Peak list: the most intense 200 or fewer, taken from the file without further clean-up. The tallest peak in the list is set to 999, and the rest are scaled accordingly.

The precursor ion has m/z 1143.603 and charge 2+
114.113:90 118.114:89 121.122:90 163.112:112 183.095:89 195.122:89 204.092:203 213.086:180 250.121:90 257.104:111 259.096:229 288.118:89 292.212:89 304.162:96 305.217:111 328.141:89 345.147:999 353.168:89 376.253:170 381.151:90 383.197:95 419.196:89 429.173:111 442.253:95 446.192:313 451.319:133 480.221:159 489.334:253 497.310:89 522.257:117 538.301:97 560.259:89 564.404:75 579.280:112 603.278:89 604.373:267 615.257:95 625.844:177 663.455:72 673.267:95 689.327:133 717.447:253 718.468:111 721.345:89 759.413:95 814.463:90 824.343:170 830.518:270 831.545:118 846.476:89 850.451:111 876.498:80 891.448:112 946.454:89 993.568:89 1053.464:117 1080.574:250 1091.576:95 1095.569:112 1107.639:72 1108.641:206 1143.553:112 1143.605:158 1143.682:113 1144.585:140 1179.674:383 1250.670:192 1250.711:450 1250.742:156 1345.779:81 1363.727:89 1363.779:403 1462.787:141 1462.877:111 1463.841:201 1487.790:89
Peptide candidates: {"[iTRAQ8plex]-AIDLLYDAALVSSGFTPDN": 0.99}
Molecular formula: C96[13C]7H160N23[15N]O34; Monoisotopic mass: 2285.1734 Da; Cleavages seen: 12 of 18; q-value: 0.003; Precursor neutral mass: 2285.191 Da; Order not fixed by the main ion series: Y6-D7, S12-F15, P17-N19
Matched peaks: 114.11: reporter; 118.11: reporter; 121.12: reporter; 305.22: whole tag; 345.15: y3; 376.25: b1; 429.17: y4-NH3; 446.19: y4; 489.33: b2; 604.37: b3; 717.45: b4; 824.34: y8; 830.52: b5; 1108.64: b7; 1143.61: parent++; 1179.67: b8; 1250.71: b9; 1345.78: b10-H2O; 1363.78: b10; 1462.88: b11

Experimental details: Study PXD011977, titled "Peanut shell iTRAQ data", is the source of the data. The sample analysed here came from Arachis hypogaea. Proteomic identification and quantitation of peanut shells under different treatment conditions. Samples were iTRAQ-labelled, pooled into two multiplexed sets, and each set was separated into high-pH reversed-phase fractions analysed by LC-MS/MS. Sample details: run type: fraction series; material: shell; extract: high-pH reversed-phase peptide fraction; itraq channels: mixed treatment conditions. Peptides were produced with trypsin as the protease. Recorded on TripleTOF 5600.